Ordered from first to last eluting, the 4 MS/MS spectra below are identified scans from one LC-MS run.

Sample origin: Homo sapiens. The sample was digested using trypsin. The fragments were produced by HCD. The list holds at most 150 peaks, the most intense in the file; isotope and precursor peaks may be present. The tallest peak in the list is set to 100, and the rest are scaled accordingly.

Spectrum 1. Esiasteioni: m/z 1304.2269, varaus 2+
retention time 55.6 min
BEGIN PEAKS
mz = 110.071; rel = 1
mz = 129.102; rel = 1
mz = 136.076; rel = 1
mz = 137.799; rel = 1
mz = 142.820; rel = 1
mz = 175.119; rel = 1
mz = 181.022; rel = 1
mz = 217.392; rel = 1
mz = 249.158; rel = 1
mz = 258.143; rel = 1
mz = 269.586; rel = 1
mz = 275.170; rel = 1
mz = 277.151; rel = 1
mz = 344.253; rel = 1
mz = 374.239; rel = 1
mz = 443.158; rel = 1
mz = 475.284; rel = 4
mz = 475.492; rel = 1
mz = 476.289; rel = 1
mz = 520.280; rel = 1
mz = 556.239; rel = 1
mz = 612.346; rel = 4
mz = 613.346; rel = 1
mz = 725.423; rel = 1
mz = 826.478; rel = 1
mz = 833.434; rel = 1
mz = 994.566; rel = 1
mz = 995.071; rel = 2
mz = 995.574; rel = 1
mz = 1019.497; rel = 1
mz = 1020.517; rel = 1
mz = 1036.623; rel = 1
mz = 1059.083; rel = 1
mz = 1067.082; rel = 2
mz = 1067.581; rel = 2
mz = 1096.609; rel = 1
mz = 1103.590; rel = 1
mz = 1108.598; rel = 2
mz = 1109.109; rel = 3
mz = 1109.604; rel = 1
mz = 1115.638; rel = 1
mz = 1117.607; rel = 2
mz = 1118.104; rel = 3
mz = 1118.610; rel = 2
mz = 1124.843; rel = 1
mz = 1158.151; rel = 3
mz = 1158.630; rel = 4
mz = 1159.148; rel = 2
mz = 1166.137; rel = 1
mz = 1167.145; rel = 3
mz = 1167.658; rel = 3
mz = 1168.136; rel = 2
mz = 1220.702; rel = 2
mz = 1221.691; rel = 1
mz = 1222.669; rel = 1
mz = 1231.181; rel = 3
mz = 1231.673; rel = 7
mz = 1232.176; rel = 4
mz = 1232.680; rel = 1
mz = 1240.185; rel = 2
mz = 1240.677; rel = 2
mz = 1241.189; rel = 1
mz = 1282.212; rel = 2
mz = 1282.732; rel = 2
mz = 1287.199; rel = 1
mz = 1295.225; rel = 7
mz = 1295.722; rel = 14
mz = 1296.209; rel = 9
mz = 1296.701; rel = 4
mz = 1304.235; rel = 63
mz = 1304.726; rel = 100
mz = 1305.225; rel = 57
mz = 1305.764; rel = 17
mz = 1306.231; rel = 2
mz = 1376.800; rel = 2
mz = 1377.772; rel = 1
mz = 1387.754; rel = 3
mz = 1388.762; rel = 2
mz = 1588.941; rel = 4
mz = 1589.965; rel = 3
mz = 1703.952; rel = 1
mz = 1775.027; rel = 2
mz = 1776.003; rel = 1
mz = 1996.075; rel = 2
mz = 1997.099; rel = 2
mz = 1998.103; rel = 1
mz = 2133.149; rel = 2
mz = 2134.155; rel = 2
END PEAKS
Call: YLTLENVADLVRPSPLTLHTVQK [99%]
Modified residues: none
Backbone bonds with an ion: 17 of 22
Source protein: Tripeptidyl-peptidase 1 (TPP1, O14773)
Order not shown by the fragments: Y1-L2, N6-V7, L10-V11, P13-S14, P15-L16
Peak annotations:
275.170 → y2
374.239 → y3
475.284 → y4
612.346 → y5
725.423 → y6
826.478 → y7
1036.623 → y9
1220.702 → y11
1376.800 → y12
1588.941 → y14
1703.952 → y15
1775.027 → y16
994.566 → y18^2+
1059.083 → y19^2+
1115.638 → y20^2+
1166.137 → y21^2+
277.151 → b2
833.434 → b7
1019.497 → b9
1231.673 → b11
1387.754 → b12
1996.075 → b18
2133.149 → b19
1067.082 → b19^2+
1117.607 → b20^2+
1167.145 → b21^2+
1231.181 → b22^2+
129.102 → y1-H2O
258.143 → y2-NH3
1108.598 → b20-H2O^2+
1158.151 → b21-H2O^2+
1158.630 → b21-NH3^2+
1222.669 → b22-NH3^2+
249.158 → a2
1295.225 → p-H2O^2+
1295.722 → p-NH3^2+
110.071 → imm. H
136.076 → imm. Y
476.289 → y4 isotope
613.346 → y5 isotope
1067.581 → b19^2+ isotope
1109.109 → b20-H2O^2+ isotope
1109.604 → b20-H2O^2+ 2nd isotope
1118.104 → b20^2+ isotope
1118.610 → b20^2+ 2nd isotope
1232.680 → b11 isotope
1388.762 → b12 isotope
2134.155 → b19 isotope

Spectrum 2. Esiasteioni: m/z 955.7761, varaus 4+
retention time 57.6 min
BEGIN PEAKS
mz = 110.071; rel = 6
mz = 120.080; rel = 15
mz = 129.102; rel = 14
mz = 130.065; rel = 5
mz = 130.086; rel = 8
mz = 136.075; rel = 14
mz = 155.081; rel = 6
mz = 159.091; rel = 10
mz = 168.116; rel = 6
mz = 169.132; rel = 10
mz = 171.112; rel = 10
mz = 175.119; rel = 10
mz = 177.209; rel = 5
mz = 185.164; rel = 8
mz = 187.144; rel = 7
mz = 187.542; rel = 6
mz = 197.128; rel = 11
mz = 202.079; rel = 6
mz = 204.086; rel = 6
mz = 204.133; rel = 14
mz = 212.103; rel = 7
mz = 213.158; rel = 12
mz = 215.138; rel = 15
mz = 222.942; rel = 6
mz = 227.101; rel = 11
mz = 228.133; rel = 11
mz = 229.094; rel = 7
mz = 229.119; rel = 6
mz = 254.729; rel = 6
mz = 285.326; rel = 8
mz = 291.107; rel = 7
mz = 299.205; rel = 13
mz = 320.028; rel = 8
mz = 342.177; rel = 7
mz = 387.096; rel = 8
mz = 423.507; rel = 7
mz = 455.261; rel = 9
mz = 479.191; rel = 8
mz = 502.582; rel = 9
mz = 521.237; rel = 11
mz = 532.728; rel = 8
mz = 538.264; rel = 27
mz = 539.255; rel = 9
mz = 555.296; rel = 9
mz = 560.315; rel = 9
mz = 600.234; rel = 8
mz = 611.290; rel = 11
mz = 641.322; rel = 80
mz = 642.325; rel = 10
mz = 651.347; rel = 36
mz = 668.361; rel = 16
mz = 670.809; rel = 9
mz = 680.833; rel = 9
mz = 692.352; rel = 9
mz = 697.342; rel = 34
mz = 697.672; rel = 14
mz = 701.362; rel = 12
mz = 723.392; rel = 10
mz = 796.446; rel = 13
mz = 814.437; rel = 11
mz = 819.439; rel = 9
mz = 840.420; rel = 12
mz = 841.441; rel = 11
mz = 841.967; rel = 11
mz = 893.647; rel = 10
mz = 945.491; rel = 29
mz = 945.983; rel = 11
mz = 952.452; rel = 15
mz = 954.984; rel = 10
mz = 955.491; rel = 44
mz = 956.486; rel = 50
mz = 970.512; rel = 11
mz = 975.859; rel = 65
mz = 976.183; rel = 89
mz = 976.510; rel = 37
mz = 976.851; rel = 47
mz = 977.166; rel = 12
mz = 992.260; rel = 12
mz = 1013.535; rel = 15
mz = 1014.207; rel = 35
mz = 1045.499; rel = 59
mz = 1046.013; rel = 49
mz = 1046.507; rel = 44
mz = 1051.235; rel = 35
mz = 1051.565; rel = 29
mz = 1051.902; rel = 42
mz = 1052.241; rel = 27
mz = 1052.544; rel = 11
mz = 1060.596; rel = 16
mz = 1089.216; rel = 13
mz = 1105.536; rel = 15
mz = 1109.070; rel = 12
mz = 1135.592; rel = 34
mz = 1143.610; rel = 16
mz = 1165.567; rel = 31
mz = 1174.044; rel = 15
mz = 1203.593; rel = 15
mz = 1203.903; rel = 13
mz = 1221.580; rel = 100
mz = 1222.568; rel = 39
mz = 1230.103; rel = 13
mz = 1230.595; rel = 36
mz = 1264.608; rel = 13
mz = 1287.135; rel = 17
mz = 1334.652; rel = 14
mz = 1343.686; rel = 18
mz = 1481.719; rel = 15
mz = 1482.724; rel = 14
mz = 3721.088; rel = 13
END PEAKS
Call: LGGVNNILLPQGRPPVFQQPVIFLGADVTHPPAGDGK at M+1 [85%]
Modified residues: none
Backbone bonds with an ion: 11 of 36
Source protein: Protein argonaute-2 (AGO2, Q9UKV8)
Order not shown by the fragments: L1-G2, V4-N6, P10-I22, G25-H30, P31-D35, G36-K37
Peak annotations:
204.133 → y2
641.322 → y7
1221.580 → y13
611.290 → y13^2+
1334.652 → y14
1481.719 → y15
975.859 → y28^3+
1013.535 → y29^3+
1051.235 → y30^3+
171.112 → b2
228.133 → b3
555.296 → b6
668.361 → b7
129.102 → y1-H2O
130.086 → y1-NH3
1203.593 → y13-H2O
538.264 → b6-NH3
651.347 → b7-NH3
342.177 → internal-NNI
455.261 → internal-NNIL
110.071 → imm. H
120.080 → imm. F
642.325 → y7 isotope
1051.565 → y30^3+ isotope
1051.902 → y30^3+ 2nd isotope
1052.241 → y30^3+ 3rd isotope
1482.724 → y15 isotope

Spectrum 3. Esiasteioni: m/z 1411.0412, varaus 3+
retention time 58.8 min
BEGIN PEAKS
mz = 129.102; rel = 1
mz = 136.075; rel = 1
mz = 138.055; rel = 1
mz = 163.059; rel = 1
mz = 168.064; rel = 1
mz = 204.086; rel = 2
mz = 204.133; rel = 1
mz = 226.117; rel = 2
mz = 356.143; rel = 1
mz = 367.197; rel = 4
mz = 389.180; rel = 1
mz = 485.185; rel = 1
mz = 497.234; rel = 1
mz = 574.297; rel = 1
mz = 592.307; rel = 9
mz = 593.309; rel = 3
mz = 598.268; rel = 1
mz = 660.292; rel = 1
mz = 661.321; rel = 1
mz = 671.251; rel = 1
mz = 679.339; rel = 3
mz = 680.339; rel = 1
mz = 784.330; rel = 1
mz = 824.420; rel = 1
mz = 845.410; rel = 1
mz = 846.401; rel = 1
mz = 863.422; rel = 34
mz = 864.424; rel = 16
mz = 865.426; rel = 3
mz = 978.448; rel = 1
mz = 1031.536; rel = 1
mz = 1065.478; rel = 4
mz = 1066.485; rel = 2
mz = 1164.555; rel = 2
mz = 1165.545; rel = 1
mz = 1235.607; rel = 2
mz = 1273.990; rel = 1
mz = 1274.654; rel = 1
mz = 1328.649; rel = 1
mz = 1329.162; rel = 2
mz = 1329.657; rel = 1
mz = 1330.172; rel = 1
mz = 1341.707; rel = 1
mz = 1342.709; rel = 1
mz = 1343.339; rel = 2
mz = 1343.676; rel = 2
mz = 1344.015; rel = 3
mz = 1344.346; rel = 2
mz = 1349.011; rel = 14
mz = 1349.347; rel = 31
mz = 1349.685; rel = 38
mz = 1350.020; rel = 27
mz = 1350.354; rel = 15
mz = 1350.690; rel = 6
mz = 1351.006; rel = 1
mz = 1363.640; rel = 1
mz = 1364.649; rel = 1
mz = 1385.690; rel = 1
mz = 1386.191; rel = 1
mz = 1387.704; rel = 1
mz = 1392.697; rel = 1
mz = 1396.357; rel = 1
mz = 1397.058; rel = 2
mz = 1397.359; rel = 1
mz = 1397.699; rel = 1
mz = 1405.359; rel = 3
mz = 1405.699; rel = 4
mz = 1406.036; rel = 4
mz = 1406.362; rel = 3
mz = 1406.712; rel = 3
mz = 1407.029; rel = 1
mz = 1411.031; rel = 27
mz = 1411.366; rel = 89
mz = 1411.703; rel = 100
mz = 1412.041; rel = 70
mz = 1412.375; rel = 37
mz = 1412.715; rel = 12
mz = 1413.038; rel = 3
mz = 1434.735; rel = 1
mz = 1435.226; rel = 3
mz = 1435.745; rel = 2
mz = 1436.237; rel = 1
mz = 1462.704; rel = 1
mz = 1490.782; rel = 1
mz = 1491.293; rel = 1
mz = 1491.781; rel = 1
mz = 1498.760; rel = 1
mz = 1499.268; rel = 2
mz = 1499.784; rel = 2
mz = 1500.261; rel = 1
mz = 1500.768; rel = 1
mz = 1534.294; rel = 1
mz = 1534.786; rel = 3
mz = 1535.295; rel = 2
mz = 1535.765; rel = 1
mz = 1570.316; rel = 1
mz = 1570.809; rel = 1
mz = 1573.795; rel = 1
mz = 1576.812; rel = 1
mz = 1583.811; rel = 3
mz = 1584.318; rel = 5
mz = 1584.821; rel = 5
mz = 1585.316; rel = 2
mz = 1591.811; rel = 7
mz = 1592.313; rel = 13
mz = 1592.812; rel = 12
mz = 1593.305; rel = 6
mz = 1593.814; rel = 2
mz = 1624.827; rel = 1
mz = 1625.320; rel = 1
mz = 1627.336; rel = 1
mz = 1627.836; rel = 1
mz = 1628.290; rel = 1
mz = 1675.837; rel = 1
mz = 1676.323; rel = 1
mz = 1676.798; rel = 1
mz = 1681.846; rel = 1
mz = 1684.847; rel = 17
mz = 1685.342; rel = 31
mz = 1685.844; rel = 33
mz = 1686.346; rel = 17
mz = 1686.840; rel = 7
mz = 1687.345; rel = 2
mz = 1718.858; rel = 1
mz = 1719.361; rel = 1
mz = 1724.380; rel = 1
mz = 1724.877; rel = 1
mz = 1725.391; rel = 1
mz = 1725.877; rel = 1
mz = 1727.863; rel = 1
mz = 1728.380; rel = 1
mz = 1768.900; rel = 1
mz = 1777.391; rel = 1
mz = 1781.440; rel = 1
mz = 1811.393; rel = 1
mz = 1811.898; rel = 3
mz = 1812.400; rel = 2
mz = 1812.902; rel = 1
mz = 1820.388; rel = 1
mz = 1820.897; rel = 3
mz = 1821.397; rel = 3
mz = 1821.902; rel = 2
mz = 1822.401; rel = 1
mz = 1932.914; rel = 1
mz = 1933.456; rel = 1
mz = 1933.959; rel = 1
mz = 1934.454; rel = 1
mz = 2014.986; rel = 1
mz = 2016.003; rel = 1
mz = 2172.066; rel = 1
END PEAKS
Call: ADPEEELSLTFALRQQNVERLSELVQAVSDPSSPQYGK [90%]
Modified residues: none
Backbone bonds with an ion: 16 of 37
Source protein: Tripeptidyl-peptidase 1 (TPP1, O14773)
Order not shown by the fragments: A1-D2, P3-E6, S8-T10, F11-E23, P31-S32, P34-Q35, G37-K38
Peak annotations:
204.133 → y2
367.197 → y3
592.307 → y5
679.339 → y6
863.422 → y8
978.448 → y9
1065.478 → y10
1164.555 → y11
1363.640 → y13
1462.704 → y14
1573.795 → y28^2+
1724.380 → y31^2+
1349.011 → y36^3+
671.251 → b6
784.330 → b7
1328.649 → b23^2+
1434.735 → b25^2+
1498.760 → b26^2+
1534.294 → b27^2+
1583.811 → b28^2+
1627.336 → b29^2+
1684.847 → b30^2+
1820.388 → b33^2+
129.102 → y1-H2O
661.321 → y6-H2O
845.410 → y8-H2O
846.401 → y8-NH3
2172.066 → y20-H2O
1811.898 → b16-NH3
1675.837 → b30-H2O^2+
1811.393 → b33-H2O^2+
1405.359 → p-NH3^3+
1411.031 → p^3+
226.117 → internal-PQ
356.143 → internal-PEE
389.180 → internal-PQY
485.185 → internal-PEEE
497.234 → internal-PSSPQ
598.268 → internal-PEEEL
660.292 → internal-PSSPQY
136.075 → imm. Y
593.309 → y5 isotope
680.339 → y6 isotope
864.424 → y8 isotope
865.426 → y8 2nd isotope
1066.485 → y10 isotope
1329.162 → b23^2+ isotope
1329.657 → b23^2+ 2nd isotope
1349.347 → y36^3+ isotope
1349.685 → y36^3+ 2nd isotope
1350.020 → y36^3+ 3rd isotope
1364.649 → y13 isotope
1405.699 → p-NH3^3+ isotope
1406.036 → p-NH3^3+ 2nd isotope
1406.362 → p-NH3^3+ 3rd isotope
1411.366 → p^3+ isotope
1411.703 → p^3+ 2nd isotope
1412.041 → p^3+ 3rd isotope
1435.226 → b25^2+ isotope
1499.268 → b26^2+ isotope
1534.786 → b27^2+ isotope
1535.295 → b27^2+ 2nd isotope
1584.318 → b28^2+ isotope
1584.821 → b28^2+ 2nd isotope
1585.316 → b28^2+ 3rd isotope
1627.836 → b29^2+ isotope
1685.342 → b30^2+ isotope
1685.844 → b30^2+ 2nd isotope
1686.346 → b30^2+ 3rd isotope
1724.877 → y31^2+ isotope
1725.391 → y31^2+ 2nd isotope
1812.902 → b16-NH3 isotope
1820.897 → b33^2+ isotope
1821.397 → b33^2+ 2nd isotope
1821.902 → b33^2+ 3rd isotope

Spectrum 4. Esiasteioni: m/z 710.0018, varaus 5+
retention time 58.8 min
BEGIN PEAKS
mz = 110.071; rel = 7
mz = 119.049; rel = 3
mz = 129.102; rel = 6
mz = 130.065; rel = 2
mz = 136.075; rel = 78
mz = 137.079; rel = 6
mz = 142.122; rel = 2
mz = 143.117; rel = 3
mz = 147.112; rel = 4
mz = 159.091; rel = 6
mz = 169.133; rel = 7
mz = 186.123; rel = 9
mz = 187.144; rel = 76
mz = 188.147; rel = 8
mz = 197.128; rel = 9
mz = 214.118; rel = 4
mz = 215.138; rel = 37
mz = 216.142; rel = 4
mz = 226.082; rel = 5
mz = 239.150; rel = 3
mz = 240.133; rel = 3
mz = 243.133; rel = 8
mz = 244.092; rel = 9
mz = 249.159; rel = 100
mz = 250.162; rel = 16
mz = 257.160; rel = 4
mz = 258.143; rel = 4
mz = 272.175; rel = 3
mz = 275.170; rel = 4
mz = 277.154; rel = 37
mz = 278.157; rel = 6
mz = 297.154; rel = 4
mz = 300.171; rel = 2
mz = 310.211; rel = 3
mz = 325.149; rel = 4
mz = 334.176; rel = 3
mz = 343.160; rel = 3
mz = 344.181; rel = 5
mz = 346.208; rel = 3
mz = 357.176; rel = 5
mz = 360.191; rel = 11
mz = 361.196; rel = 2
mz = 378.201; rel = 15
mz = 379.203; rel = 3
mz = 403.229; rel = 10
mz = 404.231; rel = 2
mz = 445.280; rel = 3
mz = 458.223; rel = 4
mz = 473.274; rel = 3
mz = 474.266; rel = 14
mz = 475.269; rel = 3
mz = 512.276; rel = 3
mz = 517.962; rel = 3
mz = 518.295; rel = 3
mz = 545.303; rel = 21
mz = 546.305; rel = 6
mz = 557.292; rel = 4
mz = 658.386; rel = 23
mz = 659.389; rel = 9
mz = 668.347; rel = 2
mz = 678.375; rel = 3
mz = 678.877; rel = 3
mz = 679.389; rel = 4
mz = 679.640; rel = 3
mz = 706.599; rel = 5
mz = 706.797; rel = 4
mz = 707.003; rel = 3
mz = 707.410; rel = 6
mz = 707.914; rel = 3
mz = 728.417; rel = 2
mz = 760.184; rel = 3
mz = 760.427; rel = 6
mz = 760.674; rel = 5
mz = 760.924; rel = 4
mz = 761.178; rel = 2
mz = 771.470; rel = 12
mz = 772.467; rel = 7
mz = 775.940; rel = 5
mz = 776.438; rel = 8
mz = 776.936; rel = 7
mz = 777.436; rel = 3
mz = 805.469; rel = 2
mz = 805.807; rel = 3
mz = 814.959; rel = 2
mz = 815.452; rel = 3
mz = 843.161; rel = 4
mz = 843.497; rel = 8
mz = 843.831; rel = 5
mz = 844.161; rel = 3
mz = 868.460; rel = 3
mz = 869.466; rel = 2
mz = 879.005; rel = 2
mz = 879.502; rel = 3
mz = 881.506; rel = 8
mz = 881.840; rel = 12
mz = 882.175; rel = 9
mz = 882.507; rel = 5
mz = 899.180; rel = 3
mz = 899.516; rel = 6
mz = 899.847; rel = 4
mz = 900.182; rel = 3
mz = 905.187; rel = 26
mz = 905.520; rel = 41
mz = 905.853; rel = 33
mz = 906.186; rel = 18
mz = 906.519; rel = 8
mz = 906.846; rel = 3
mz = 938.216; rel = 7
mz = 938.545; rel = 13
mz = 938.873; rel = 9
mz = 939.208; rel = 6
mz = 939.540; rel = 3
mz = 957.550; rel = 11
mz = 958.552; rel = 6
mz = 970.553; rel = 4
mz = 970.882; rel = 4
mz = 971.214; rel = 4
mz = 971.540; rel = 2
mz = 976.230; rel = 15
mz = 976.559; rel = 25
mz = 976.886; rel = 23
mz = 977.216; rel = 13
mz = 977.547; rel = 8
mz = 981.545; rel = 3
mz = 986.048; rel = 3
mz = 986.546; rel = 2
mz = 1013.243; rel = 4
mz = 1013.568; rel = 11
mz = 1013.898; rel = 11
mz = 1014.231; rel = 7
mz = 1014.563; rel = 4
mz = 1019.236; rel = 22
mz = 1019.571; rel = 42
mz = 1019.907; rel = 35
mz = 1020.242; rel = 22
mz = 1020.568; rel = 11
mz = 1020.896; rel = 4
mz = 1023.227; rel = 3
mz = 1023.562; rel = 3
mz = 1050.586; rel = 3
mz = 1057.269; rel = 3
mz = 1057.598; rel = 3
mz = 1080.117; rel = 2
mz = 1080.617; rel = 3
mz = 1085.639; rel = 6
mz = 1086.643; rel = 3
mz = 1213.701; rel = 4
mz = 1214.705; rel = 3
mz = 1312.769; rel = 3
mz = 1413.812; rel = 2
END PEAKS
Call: YLTLENVADLVRPSPLTLHTVQKWLLAAGAQK [99%]
Modified residues: none
Backbone bonds with an ion: 24 of 31
Source protein: Tripeptidyl-peptidase 1 (TPP1, O14773)
Order not shown by the fragments: Y1-L2, V11-R12, P13-L18
Peak annotations:
147.112 → y1
275.170 → y2
346.208 → y3
403.229 → y4
474.266 → y5
545.303 → y6
658.386 → y7
771.470 → y8
957.550 → y9
1085.639 → y10
1213.701 → y11
1312.769 → y12
1413.812 → y13
707.410 → y13^2+
775.940 → y14^2+
1080.117 → y20^2+
805.469 → y22^3+
843.161 → y23^3+
881.506 → y24^3+
905.187 → y25^3+
938.216 → y26^3+
976.230 → y27^3+
1019.236 → y28^3+
277.154 → b2
378.201 → b3
129.102 → y1-H2O
257.160 → y2-H2O
258.143 → y2-NH3
360.191 → b3-H2O
473.274 → b4-H2O
249.159 → a2
706.599 → p-NH3^5+
186.123 → internal-NV-CO
187.144 → internal-LT-CO
214.118 → internal-NV
215.138 → internal-LT
226.082 → internal-EN-H2O
243.133 → internal-LE
244.092 → internal-EN
272.175 → internal-WL-CO
300.171 → internal-WL
325.149 → internal-ENV-H2O
343.160 → internal-ENV
344.181 → internal-TLE
357.176 → internal-LEN
458.223 → internal-TLEN
110.071 → imm. H
136.075 → imm. Y
159.091 → imm. W
137.079 → imm. Y isotope
188.147 → internal-LT-CO isotope
216.142 → internal-LT isotope
250.162 → a2 isotope
278.157 → b2 isotope
361.196 → b3-H2O isotope
379.203 → b3 isotope
404.231 → y4 isotope
475.269 → y5 isotope
546.305 → y6 isotope
659.389 → y7 isotope
706.797 → p-NH3^5+ isotope
707.003 → p-NH3^5+ 2nd isotope
707.914 → y13^2+ isotope
772.467 → y8 isotope
776.438 → y14^2+ isotope
776.936 → y14^2+ 2nd isotope
777.436 → y14^2+ 3rd isotope
805.807 → y22^3+ isotope
843.497 → y23^3+ isotope
843.831 → y23^3+ 2nd isotope
844.161 → y23^3+ 3rd isotope
881.840 → y24^3+ isotope
882.175 → y24^3+ 2nd isotope
882.507 → y24^3+ 3rd isotope
905.520 → y25^3+ isotope
905.853 → y25^3+ 2nd isotope
906.186 → y25^3+ 3rd isotope
938.545 → y26^3+ isotope
938.873 → y26^3+ 2nd isotope
939.208 → y26^3+ 3rd isotope
958.552 → y9 isotope
976.559 → y27^3+ isotope
976.886 → y27^3+ 2nd isotope
977.216 → y27^3+ 3rd isotope
1019.571 → y28^3+ isotope
1019.907 → y28^3+ 2nd isotope
1020.242 → y28^3+ 3rd isotope
1080.617 → y20^2+ isotope
1086.643 → y10 isotope
1214.705 → y11 isotope
Probably co-isolated: VPIPWVSGTSASTPVFGGILSLINEHR/4 at m/z 709.38, with b2 197.128, b3 310.211, y5 668.347, y7 868.460, y8 981.545